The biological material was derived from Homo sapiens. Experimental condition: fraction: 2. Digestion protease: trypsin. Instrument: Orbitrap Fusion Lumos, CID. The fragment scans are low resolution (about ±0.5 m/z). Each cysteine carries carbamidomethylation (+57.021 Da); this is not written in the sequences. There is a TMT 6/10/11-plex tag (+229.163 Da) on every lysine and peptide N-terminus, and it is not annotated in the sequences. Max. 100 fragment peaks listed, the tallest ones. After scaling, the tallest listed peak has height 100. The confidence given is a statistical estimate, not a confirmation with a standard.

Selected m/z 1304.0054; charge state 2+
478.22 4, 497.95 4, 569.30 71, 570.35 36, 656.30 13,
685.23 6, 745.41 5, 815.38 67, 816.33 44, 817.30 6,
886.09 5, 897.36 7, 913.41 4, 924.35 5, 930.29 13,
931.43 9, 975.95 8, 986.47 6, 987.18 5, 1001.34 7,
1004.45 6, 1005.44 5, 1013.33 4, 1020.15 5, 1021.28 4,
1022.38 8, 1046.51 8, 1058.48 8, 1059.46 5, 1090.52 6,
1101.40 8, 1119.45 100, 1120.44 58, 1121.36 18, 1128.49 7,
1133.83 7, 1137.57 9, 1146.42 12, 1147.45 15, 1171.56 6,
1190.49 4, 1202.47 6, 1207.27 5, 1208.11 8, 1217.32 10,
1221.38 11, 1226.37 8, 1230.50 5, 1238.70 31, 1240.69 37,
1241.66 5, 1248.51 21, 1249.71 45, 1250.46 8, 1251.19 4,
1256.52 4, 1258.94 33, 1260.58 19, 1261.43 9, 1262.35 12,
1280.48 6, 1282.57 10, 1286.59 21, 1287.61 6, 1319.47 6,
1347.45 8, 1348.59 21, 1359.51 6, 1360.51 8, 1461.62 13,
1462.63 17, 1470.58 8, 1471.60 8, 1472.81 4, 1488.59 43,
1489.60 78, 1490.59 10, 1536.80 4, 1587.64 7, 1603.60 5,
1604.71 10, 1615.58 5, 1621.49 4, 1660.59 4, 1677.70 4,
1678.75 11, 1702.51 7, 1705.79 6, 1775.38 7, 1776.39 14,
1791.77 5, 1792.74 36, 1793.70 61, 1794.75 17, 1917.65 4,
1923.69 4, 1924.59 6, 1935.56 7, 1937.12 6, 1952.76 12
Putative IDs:
1) HCECSTDEVNSEDMDAYCR (confidence 99%)
Elemental formula: C98[13C]4H156N29[15N]O42S4
Mass error: -0.7 ppm
Intensity explained: 43%
Backbone bonds with an ion: 11 of 18
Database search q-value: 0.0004
Organism: Homo sapiens
Order not shown by the fragments: H1-E3, S5-T6, S11-E12, A16-R19
Fragment annotation: b7 = 1119.45 | y4 = 569.30 | y6 = 815.38 | b7 isotope = 1120.44 | y12 = 1488.59 | y4 isotope = 570.35 | b13 = 1792.74 | b8 = 1248.51 | y10 = 1260.58 | b3 = 656.30 | y7 = 930.29 | b10 = 1461.62 | y9 = 1146.42 | y7 isotope = 931.43 | y10 isotope = 1261.43 | y12-NH3 = 1471.60 | b9 = 1347.45 | y12-H2O = 1470.58 | b7-H2O = 1101.40 | y9-H2O = 1128.49 | b6-H2O = 986.47 | y11 = 1359.51 | b6 = 1004.45 | b8-H2O = 1230.50 | y15 = 1791.77 | y13 = 1603.60 | y7-NH3 = 913.41 | b12 = 1677.70 | b12-NH3 = 1660.59 | b14 = 1923.69